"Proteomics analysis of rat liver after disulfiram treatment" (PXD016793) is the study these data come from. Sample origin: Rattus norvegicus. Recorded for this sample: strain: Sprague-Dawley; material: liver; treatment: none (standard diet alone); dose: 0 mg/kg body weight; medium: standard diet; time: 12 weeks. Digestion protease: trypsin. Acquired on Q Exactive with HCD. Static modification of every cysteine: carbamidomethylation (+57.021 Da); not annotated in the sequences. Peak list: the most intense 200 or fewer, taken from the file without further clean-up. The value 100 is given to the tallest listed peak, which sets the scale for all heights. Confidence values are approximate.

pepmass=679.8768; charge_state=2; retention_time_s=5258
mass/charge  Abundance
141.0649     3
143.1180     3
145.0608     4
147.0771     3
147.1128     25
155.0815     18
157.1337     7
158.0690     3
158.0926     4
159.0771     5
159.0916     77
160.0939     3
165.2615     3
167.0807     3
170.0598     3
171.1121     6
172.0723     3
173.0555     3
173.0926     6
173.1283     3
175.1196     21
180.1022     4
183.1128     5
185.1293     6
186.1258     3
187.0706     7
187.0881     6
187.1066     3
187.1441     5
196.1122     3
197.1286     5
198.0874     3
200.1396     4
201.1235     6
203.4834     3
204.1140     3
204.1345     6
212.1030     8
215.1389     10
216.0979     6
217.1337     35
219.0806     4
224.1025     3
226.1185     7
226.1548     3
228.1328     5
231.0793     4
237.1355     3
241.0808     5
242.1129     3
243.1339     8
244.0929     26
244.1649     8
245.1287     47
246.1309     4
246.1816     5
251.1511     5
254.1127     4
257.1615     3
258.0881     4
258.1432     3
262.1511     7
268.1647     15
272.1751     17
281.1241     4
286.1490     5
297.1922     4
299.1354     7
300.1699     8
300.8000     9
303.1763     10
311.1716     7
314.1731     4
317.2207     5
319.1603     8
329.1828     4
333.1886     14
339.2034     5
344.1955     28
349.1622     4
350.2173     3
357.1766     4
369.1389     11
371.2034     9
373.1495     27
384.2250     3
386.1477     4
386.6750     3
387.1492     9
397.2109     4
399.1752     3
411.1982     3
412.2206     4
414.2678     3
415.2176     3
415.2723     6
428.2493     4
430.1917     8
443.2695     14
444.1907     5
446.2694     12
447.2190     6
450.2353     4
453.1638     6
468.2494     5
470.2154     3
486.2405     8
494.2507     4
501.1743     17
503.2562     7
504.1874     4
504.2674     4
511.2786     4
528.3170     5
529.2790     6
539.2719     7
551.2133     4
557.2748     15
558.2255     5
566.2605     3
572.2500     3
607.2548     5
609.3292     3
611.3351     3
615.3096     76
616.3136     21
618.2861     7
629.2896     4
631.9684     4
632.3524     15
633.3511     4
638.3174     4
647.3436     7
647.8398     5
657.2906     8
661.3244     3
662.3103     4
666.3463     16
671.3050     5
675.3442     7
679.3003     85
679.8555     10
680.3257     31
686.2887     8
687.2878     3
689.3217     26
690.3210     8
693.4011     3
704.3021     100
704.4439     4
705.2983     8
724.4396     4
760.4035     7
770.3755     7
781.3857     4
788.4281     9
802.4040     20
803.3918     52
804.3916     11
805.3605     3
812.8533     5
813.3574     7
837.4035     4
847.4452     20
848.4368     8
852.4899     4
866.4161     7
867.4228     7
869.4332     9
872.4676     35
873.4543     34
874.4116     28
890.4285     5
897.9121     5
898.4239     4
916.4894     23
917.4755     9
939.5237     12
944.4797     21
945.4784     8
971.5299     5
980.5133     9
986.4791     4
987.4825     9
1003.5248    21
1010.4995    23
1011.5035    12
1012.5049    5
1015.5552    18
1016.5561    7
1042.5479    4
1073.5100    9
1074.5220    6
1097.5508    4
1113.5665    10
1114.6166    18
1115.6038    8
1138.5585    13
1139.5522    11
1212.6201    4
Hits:
* PFVVLHGYEAVK	99%
Explained intensity: 18%; Backbone bonds with an ion: 10 of 11; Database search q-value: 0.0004; Source protein: Cytochrome P450 2C11 (Cyp2c11, P08683); Residues: 73-84; Species: Rattus norvegicus
Annotated peaks: y1 147.1128 | a2 217.1337 | b2 245.1287 | b2 13C 246.1309 | y2 246.1816 | y3 317.2207 | b3 344.1955 | internal VLH 350.2173 | a4 415.2723 | y4-H2O 428.2493 | b4 443.2695 | y4 446.2694 | y8-NH3++ 450.2353 | y5 609.3292 | y6 666.3463 | b6 693.4011 | y7 803.3918 | y7 13C 804.3916 | y8 916.4894 | y9 1015.5552 | y9 13C 1016.5561 | b9 1042.5479 | b10 1113.5665 | y10 1114.6166 | b11 1212.6201